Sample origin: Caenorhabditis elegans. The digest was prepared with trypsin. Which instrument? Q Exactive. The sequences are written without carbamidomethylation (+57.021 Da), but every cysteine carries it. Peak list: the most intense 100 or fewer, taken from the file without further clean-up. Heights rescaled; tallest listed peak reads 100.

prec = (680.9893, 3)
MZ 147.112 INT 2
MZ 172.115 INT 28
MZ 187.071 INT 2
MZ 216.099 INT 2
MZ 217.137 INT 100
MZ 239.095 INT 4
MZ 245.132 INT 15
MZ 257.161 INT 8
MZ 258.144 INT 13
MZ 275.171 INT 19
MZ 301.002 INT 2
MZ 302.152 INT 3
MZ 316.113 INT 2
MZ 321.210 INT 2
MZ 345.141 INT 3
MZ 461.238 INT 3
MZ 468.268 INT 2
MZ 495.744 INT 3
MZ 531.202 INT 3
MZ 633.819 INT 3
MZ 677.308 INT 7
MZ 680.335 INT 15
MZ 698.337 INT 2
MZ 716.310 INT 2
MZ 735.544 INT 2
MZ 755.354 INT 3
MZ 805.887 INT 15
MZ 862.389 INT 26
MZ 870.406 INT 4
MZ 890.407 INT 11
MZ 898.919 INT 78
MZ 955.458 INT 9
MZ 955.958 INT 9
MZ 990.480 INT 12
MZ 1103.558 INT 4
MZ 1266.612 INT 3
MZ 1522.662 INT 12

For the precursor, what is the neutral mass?
Neutral mass: 2039.946 Da; formula: (m/z − 1.00728) × 3.

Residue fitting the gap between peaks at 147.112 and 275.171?
A gap of 128.059 fits glutamine (Q), residue mass 128.059.

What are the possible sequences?
#1 MIGETNEYIKGQSEADQK | 0.99

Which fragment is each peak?
y1 = 147.112, y2 = 275.171, y4 = 461.238, y6 = 677.308, y8 = 862.389, y9 = 990.480, y9 2+ = 495.744, y10 = 1103.558, y11 2+ = 633.819, y12 2+ = 698.337, y13 2+ = 755.354, y14 2+ = 805.887, y15 2+ = 870.406, y16 2+ = 898.919, y17 2+ = 955.458, b2 = 245.132, b3 = 302.152, y2-H2O = 257.161, y2-NH3 = 258.144, y16-NH3 2+ = 890.407, a2 = 217.137, internal GE = 187.071, internal TN = 216.099, internal EAD = 316.113, internal ETN = 345.141, y17 2+ isotope = 955.958

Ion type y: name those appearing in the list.
y1, y2, y4, y6, y8, y9, y10, y11, y12, y13, y14, y15, y16 and y17.